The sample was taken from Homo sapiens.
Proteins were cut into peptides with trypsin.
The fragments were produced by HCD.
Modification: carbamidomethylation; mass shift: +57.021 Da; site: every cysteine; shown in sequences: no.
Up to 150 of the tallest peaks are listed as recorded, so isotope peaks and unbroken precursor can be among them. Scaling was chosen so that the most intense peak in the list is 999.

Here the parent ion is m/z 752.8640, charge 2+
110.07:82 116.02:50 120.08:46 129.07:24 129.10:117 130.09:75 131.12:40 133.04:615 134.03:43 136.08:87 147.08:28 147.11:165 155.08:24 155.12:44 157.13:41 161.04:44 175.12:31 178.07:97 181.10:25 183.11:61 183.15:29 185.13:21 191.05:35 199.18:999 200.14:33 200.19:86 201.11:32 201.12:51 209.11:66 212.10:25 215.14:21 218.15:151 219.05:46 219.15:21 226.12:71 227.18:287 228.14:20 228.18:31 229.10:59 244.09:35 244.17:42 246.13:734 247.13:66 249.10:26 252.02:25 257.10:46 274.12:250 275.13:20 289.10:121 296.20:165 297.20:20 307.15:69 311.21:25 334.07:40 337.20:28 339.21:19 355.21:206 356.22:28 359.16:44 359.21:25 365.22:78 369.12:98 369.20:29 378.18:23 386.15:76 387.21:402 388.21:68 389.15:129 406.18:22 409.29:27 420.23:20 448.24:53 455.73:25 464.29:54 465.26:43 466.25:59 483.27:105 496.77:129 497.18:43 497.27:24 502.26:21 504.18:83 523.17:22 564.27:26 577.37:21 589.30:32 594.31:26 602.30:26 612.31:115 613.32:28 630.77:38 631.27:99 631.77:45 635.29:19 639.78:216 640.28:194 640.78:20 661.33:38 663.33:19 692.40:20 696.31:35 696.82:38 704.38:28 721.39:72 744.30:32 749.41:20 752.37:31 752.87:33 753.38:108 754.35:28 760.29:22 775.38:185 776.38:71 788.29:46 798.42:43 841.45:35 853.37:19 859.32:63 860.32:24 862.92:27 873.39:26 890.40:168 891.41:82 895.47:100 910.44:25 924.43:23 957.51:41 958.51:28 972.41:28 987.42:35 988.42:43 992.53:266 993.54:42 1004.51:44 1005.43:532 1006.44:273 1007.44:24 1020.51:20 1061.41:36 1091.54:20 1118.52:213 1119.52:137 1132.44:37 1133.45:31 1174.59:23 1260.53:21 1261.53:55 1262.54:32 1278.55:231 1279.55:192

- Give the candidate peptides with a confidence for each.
    LICIN(+0.98)DYEQHAK 99%

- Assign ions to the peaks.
  147.11 → y1 +K
218.15 → y2 +A
355.21 → y3 +H
483.27 → y4 +Q
612.31 → y5 +E
775.38 → y6 +Y
890.40 → y7 +D
1005.43 → y8 +N(+0.98)
1118.52 → y9 +I
1278.55 → y10 +C
639.78 → y10++
227.18 → b2 +LI
387.21 → b3 +C
129.10 → y1-H2O
130.09 → y1-NH3
200.14 → y2-H2O
201.12 → y2-NH3
337.20 → y3-H2O
466.25 → y4-NH3
987.42 → y8-H2O
1260.53 → y10-H2O
1261.53 → y10-NH3
630.77 → y10-H2O++
631.27 → y10-NH3++
369.20 → b3-H2O
635.29 → b10-H2O++
199.18 → a2
359.21 → a3
246.13 → internal-IC-CO
274.12 → internal-IC
389.15 → internal-CIN(+0.98)
504.18 → internal-CIN(+0.98)D
523.17 → internal-N(+0.98)DYE
110.07 → imm. H
133.04 → imm. C(cam)
136.08 → imm. Y
200.19 → a2 isotope
219.15 → y2 isotope
228.18 → b2 isotope
247.13 → internal-IC-CO isotope
275.13 → internal-IC isotope
356.22 → y3 isotope
388.21 → b3 isotope
613.32 → y5 isotope
631.77 → y10-NH3++ isotope
640.28 → y10++ isotope
640.78 → y10++ 2nd isotope
776.38 → y6 isotope
891.41 → y7 isotope
988.42 → y8-H2O isotope
1006.44 → y8 isotope
1007.44 → y8 2nd isotope
1119.52 → y9 isotope
1262.54 → y10-NH3 isotope
1279.55 → y10 isotope